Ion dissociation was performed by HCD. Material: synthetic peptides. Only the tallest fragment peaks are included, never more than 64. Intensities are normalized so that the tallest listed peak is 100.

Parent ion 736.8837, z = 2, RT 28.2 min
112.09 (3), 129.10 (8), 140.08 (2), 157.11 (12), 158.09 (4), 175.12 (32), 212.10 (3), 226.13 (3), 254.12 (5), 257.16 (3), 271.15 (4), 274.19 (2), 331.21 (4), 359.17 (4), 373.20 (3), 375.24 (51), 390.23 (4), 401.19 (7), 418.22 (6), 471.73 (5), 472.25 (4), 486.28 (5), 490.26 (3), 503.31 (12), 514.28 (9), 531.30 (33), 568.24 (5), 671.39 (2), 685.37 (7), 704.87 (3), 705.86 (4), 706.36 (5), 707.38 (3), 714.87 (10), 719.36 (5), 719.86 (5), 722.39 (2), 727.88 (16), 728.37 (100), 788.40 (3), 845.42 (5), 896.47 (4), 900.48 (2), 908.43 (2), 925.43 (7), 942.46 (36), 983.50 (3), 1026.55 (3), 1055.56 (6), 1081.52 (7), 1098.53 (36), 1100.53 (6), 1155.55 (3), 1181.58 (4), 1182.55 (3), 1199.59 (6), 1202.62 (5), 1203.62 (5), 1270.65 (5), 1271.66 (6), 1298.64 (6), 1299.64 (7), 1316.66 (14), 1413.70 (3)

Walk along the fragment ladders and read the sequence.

The 2+ precursor ion, m/z 736.8837, has neutral mass 1471.753 Da.

y-ion ladder, read starting at the C-terminus, from H2O plus a proton (19.018):
y1 175.12: +156.10 = R
y2 274.19: +99.07 = V
y3 375.24: +101.05 = T
y4 490.26: +115.02 = D
y 788.40: +298.14 = an open gap
y 845.42: +57.02 = G
y 942.46: +97.04 = P
y 1055.56: +113.10 = L/I
y 1202.62: +147.06 = F
y 1316.66: +114.04 = N
Step from the final y ion to the whole peptide (MH+): 156.10 = R

Here is the b series, read from the N-terminus and starting from a proton (1.007):
b2 271.15: +270.14 = a mass that would fit N + R
b3 418.22: +147.07 = F
b4 531.30: +113.08 = L/I
b6 685.37: +154.07 = a mass that would fit G + P
b8 896.47: +211.10 = a mass that would fit N + P
b9 983.50: +87.03 = S
b10 1098.53: +115.03 = D
b11 1199.59: +101.06 = T
b12 1298.64: +99.05 = V
Last b ion to whole peptide (MH+, less water): 156.11 = R

That gives RNFLPG[211.10 Da]SDTVR; these steps do not settle the rest. Any L could be I.

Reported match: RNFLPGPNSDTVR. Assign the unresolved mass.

The gap of 211.10 is PN, calculated 211.096.
Peptide mass: 1471.753 Da (calculated).

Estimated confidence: 0.99
Interpreted peaks:
175.12: y1
274.19: y2
375.24: y3
490.26: y4
788.40: y7
845.42: y8
942.46: y9
471.73: y9^2+
1055.56: y10
1202.62: y11
1316.66: y12
271.15: b2
418.22: b3
531.30: b4
685.37: b6
896.47: b8
983.50: b9
1098.53: b10
1199.59: b11
1298.64: b12
157.11: y1-H2O
158.09: y1-NH3
257.16: y2-NH3
925.43: y9-NH3
1299.64: y12-NH3
254.12: b2-NH3
401.19: b3-NH3
514.28: b4-NH3
1182.55: b11-NH3
390.23: a3
503.31: a4
1270.65: a12
727.88: p-H2O^2+
728.37: p-NH3^2+
212.10: int(PN)
568.24: int(PGPNSD)
112.09: immonium R-NH3
1203.62: y11 isotope
1271.66: a12 isotope